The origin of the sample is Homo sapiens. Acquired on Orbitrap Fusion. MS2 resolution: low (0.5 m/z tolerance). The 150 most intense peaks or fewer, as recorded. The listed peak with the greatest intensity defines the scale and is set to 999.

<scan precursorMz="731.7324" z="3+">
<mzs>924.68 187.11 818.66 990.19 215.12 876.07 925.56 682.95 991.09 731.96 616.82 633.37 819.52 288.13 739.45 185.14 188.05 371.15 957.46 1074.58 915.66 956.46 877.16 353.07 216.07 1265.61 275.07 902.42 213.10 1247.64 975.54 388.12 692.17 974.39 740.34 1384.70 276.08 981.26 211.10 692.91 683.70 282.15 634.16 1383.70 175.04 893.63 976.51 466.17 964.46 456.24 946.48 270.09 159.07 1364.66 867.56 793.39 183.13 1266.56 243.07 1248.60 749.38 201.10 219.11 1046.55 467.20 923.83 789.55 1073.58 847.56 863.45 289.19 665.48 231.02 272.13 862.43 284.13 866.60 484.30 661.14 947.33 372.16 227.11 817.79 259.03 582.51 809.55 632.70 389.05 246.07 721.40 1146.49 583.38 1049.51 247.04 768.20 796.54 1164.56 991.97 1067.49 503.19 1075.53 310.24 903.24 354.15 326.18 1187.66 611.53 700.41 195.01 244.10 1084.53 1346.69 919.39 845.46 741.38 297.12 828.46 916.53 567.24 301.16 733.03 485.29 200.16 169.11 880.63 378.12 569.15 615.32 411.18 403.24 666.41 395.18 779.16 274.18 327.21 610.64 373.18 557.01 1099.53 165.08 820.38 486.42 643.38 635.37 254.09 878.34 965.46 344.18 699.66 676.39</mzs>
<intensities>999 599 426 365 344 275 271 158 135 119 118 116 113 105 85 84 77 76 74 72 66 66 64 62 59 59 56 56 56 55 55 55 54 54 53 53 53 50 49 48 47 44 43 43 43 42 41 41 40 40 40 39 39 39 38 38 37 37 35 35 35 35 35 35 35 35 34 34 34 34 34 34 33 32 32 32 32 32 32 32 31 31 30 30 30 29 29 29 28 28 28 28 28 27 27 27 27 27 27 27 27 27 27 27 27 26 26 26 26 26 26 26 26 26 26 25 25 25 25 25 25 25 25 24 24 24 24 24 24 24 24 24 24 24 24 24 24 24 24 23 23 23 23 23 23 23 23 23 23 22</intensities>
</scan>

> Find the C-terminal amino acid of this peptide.
It is arginine (R).

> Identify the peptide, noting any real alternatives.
{"TIMPDGTIVTTVTTVQSR[+10.0083]PR[+10.0083]": 0.99}

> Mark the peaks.
185.14: y1
282.15: y2
863.45: y7
964.46: y8
1265.61: y11
633.37: y11^2
682.95: y12^2
739.45: y13^2
818.66: y15^2
876.07: y16^2
924.68: y17^2
616.82: y17^3
990.19: y18^2
215.12: b2
187.11: a2
965.46: y8 M+1
1266.56: y11 M+1